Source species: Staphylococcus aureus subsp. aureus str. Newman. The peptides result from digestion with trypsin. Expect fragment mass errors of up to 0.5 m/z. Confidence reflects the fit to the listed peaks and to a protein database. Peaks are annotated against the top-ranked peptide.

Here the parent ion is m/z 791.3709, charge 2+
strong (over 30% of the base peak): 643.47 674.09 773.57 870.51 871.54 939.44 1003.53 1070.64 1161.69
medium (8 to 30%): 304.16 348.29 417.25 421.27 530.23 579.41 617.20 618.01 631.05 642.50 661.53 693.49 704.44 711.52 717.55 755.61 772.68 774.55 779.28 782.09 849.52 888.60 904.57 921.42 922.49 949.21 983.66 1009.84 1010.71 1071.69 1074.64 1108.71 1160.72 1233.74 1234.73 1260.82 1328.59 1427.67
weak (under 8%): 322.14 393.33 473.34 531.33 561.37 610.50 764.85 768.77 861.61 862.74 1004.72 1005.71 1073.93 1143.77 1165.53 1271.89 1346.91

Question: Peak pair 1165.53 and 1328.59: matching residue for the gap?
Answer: Here the gap is 163.06, a match for tyrosine (Y) with its residue mass of 163.06.

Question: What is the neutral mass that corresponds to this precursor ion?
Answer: Neutral mass: 1580.727 Da; formula: (m/z − 1.00728) × 2.

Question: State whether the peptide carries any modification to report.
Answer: Yes. To report: a heavy SILAC label on K14.

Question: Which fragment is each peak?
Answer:
417.25,y3 +YVK[+8.0142]
643.47,y5 +PE
888.60,y7 +NM
1003.53,y8 +D
1074.64,y9 +A
1161.69,y10 +S
1260.82,y11 +V
631.05,y11^2
704.44,y12^2 +F
322.14,b3 +SSF
421.27,b4 +V
579.41,b6 +SA
939.44,b9 +DNM
1165.53,b11 +PE
1328.59,b12 +Y
1427.67,b13 +V
304.16,b3-H2O
561.37,b6-H2O
921.42,b9-H2O
393.33,a4
922.49,b9-H2O 13C
1004.72,y8 13C

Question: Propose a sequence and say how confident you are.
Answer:
1. SSFVSADNMPEYVK[+8.0142]: 0.99

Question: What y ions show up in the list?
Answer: y3, y5, y7, y8, y9, y10, y11 and y12.